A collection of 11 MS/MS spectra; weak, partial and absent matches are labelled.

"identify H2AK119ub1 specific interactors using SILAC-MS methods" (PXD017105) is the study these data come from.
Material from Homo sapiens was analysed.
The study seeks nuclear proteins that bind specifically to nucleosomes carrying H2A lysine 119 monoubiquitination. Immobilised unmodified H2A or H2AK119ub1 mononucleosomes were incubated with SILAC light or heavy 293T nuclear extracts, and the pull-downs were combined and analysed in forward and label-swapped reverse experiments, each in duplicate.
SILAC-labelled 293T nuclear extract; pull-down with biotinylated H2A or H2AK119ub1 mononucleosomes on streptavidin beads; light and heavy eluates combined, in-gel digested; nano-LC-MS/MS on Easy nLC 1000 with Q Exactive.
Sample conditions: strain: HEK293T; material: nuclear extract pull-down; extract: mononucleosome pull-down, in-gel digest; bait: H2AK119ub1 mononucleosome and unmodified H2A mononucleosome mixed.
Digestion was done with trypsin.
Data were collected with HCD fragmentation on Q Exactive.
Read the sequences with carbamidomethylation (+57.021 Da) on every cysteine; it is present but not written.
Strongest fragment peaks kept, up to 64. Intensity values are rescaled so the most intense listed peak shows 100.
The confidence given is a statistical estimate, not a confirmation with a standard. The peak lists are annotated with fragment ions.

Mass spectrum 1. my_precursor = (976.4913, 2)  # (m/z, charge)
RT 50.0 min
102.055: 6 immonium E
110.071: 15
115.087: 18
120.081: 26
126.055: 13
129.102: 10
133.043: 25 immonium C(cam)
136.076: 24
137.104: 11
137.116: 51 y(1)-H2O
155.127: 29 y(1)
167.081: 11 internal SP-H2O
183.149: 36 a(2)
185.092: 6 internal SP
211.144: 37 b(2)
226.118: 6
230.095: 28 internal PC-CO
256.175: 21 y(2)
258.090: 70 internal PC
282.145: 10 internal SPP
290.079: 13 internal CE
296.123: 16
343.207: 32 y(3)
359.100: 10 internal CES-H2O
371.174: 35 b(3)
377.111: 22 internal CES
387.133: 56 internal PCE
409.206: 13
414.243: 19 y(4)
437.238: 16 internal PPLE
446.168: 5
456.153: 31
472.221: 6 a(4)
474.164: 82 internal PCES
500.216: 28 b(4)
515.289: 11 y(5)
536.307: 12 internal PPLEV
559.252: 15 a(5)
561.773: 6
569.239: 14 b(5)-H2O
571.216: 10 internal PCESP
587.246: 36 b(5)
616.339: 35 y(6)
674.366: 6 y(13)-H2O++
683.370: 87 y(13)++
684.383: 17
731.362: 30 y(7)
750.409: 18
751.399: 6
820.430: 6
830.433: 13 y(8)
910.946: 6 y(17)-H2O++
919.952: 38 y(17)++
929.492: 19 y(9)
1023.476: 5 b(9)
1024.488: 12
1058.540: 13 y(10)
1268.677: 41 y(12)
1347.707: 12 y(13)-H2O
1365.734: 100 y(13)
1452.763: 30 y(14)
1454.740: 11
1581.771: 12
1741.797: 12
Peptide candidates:
- IPCESPPLEVVDTTASTK[+8.0142] [secure, 99%]
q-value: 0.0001
Protein's organism: Homo sapiens
Neutral mass: 1950.968 Da
Residues whose order the peaks leave open: P7-L8

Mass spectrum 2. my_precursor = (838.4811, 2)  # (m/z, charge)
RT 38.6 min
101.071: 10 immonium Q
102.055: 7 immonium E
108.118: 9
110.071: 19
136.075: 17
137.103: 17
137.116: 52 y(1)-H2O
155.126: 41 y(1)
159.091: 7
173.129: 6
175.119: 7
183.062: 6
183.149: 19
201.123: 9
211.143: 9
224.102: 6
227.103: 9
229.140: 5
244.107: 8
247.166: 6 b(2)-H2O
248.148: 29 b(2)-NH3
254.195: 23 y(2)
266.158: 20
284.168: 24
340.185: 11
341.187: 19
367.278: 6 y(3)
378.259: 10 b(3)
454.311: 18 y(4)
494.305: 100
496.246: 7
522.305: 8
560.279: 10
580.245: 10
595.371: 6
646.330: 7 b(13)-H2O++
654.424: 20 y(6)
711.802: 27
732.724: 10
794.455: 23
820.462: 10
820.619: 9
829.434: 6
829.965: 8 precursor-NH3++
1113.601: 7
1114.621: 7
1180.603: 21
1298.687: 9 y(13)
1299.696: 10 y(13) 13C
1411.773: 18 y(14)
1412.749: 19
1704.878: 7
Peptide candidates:
- K[+8.0142]QLGQSEGSVSLSLVK[+8.0142] [probable, 90%]
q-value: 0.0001
Protein's organism: Homo sapiens
Neutral mass: 1674.948 Da
Residues whose order the peaks leave open: K1-Q2, G4-V10, S11-L12

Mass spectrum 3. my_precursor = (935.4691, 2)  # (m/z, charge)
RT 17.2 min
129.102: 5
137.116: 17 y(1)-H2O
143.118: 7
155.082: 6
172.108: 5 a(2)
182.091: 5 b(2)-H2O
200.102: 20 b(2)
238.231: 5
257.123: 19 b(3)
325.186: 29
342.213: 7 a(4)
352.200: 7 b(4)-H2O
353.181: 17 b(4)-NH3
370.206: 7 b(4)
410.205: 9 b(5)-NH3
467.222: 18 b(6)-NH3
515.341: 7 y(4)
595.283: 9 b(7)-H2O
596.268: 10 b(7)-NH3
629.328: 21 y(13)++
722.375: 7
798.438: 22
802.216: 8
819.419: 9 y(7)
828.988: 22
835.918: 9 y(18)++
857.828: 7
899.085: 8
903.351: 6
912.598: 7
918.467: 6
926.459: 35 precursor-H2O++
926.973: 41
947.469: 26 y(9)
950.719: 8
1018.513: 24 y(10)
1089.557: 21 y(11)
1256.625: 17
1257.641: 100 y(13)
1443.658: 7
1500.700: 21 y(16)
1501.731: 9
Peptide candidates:
- QAGIGGEPAAAGAGCSPR[+10.0083]PK[+8.0142] [probable, 90%]
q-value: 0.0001
Protein's organism: Homo sapiens
Neutral mass: 1868.924 Da
Residues whose order the peaks leave open: Q1-A2, G5-E7, P8-A9, G12-A13, G14-S16, P17-K20

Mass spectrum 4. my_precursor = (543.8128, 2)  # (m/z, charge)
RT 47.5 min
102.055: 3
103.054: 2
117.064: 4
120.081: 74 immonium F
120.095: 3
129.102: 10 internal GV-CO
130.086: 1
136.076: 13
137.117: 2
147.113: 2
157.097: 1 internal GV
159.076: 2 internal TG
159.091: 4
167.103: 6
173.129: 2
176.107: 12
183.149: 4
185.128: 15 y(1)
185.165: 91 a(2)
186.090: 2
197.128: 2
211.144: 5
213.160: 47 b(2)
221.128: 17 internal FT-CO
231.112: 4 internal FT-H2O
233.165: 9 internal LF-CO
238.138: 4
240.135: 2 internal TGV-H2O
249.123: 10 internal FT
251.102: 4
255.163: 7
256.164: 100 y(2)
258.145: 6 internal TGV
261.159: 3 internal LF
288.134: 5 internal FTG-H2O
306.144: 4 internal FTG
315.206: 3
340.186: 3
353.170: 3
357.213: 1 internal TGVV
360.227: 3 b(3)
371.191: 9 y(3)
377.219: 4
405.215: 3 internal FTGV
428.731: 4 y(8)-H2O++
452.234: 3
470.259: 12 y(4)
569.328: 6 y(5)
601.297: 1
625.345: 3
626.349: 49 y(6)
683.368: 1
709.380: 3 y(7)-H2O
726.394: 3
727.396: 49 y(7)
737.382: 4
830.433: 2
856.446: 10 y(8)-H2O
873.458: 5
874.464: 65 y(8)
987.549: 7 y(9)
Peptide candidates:
- VLFTGVVDAR[+10.0083] [secure, 99%]
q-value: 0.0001
Protein's organism: Homo sapiens
Neutral mass: 1085.611 Da
Residues whose order the peaks leave open: none

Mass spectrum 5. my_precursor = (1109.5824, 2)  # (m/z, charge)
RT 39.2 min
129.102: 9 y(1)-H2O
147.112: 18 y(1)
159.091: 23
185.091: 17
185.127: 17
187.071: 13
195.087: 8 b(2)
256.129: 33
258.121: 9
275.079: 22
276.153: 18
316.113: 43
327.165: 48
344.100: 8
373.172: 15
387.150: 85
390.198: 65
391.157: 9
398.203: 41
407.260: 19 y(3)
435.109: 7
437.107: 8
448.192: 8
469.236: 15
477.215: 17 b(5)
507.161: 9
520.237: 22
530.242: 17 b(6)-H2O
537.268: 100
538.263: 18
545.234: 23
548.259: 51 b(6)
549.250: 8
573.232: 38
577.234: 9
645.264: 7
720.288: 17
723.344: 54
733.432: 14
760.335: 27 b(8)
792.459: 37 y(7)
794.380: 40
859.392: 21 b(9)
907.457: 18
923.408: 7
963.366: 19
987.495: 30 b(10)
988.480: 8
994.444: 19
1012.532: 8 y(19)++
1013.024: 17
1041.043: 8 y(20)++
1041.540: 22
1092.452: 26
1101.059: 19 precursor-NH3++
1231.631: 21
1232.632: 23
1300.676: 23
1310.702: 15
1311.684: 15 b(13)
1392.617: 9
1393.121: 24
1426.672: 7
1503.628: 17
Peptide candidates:
- HGPGQAPDVKPVQN[+0.9840]GSQLFIK [secure, 98%]
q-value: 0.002
Protein's organism: Homo sapiens
Neutral mass: 2217.150 Da
Residues whose order the peaks leave open: P3-Q5, P7-D8, P11-Q13, G15-L18, F19-I20

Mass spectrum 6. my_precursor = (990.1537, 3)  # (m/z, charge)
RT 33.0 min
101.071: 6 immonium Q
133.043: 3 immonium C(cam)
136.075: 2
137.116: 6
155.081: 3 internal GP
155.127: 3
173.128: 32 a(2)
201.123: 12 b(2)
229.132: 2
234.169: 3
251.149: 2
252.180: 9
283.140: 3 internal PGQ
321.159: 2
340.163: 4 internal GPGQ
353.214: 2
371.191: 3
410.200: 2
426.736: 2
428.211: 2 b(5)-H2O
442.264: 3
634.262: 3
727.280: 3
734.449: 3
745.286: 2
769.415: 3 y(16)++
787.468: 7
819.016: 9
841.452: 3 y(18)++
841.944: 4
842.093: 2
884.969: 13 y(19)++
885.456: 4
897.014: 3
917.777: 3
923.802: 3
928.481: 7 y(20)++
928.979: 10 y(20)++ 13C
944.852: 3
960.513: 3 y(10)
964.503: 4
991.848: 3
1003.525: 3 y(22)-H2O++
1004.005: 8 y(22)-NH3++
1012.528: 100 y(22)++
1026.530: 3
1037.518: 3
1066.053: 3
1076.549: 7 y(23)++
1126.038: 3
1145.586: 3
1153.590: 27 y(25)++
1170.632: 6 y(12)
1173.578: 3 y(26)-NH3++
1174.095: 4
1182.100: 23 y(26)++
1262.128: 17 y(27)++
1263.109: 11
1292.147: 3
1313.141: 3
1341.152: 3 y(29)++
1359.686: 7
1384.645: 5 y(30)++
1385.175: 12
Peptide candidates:
- TVSGTCGPGQPASSSGGPGRPISGSVSSARPL [probable, 90%]
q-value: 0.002
Protein's organism: Homo sapiens
Neutral mass: 2967.439 Da
Residues whose order the peaks leave open: T1-V2, G4-T5, P8-G9, P11-A12, S15-G16, G17-R20, P21-I22, S23-L32

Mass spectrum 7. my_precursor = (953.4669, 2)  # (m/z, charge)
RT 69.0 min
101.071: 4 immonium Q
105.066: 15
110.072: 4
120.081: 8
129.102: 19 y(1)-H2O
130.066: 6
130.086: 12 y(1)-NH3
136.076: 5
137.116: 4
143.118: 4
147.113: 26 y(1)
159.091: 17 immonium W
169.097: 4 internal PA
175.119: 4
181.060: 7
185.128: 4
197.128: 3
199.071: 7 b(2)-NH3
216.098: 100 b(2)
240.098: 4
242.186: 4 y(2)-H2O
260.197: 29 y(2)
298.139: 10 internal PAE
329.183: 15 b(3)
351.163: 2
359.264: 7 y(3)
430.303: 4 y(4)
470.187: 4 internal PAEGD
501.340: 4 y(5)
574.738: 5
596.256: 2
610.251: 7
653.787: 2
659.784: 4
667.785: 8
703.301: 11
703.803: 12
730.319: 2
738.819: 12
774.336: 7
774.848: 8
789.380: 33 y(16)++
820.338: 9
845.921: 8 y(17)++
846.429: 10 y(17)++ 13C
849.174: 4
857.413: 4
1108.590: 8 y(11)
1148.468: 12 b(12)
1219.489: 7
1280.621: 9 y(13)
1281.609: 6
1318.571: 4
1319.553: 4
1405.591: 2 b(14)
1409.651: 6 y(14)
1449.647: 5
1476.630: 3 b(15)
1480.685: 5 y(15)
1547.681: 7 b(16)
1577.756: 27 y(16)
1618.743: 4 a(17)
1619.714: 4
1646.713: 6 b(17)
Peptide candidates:
- SQLPAEGDAGAEWAAAVLK with a sodium ion in place of a proton (+21.982 Da) (unlocalised) [probable, 90%]
Protein's organism: Homo sapiens
Neutral mass: 1904.919 Da

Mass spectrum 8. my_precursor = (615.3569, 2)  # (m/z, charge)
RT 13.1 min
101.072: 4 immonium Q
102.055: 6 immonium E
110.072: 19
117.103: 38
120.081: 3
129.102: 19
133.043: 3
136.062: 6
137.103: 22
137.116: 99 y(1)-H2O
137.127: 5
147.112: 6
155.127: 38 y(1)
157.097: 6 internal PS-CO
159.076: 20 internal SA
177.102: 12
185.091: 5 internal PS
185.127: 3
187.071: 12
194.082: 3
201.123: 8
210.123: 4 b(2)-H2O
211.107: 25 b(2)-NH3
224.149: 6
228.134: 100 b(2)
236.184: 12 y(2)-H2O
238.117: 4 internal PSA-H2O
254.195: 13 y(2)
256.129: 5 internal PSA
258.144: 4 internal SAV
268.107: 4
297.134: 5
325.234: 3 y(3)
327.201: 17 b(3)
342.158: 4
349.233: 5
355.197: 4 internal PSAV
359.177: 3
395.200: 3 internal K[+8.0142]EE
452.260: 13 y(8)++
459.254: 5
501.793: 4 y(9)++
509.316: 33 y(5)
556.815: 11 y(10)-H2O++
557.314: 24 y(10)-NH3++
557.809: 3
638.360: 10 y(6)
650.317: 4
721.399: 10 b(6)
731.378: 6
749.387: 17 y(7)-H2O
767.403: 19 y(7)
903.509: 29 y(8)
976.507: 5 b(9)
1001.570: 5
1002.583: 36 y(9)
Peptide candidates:
- VQVK[+8.0142]EEPSAVK[+8.0142] [secure, 99%]
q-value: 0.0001
Protein's organism: Homo sapiens
Neutral mass: 1228.699 Da
Residues whose order the peaks leave open: V1-Q2, P7-S8

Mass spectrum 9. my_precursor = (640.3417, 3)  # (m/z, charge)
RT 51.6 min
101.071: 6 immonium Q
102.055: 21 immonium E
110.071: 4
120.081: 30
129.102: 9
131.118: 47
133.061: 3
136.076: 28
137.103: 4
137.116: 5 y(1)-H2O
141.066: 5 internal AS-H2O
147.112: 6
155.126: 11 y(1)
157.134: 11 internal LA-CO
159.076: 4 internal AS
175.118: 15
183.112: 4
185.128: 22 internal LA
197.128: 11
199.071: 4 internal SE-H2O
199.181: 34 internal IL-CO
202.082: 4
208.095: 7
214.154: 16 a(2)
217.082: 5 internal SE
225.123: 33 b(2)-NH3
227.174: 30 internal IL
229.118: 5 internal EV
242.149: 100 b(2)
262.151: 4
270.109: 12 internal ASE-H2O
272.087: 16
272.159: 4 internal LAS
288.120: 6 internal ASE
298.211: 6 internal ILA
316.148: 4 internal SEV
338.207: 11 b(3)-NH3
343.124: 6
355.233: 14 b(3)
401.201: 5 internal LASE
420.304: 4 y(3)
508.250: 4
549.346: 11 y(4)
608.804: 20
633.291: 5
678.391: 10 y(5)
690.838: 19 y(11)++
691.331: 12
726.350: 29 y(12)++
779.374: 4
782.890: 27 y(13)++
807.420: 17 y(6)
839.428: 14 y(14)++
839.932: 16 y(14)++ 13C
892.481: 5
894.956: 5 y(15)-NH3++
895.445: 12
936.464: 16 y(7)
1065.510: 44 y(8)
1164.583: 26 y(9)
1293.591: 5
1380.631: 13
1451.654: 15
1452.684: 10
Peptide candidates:
- IQILASEVEEEEER[+10.0083]VK[+8.0142] [secure, 99%]
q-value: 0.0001
Protein's organism: Homo sapiens
Neutral mass: 1918.003 Da
Residues whose order the peaks leave open: I1-Q2, S6-E7, R14-V15

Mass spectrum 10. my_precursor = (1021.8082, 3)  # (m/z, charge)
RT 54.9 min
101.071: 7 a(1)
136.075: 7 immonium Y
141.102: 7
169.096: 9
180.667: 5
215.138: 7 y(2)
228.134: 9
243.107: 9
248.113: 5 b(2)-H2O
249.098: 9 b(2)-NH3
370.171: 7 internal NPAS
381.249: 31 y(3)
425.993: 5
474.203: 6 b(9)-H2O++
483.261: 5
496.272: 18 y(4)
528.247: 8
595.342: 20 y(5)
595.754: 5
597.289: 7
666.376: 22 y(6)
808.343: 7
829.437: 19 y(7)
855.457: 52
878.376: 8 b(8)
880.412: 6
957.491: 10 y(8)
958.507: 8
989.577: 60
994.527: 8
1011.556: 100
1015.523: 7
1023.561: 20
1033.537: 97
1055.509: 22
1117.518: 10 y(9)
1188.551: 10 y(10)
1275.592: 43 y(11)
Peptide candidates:
- QHSSFGYASVQNPASNLSACQYAVDR[+10.0083]PV [probable, 90%]
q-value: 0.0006
Protein's organism: Homo sapiens
Neutral mass: 3062.403 Da
Residues whose order the peaks leave open: Q1-A8, S9-L17, P27-V28

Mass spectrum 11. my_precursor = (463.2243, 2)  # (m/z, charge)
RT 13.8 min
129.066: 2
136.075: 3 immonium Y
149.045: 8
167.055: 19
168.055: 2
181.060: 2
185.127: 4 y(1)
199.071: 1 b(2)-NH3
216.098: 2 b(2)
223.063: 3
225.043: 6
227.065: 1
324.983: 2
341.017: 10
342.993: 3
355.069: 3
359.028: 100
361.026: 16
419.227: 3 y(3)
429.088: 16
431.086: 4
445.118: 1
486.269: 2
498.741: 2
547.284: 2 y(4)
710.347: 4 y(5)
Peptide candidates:
- TNYQAYR[+10.0083] [favoured, 80%]
Neutral mass: 924.434 Da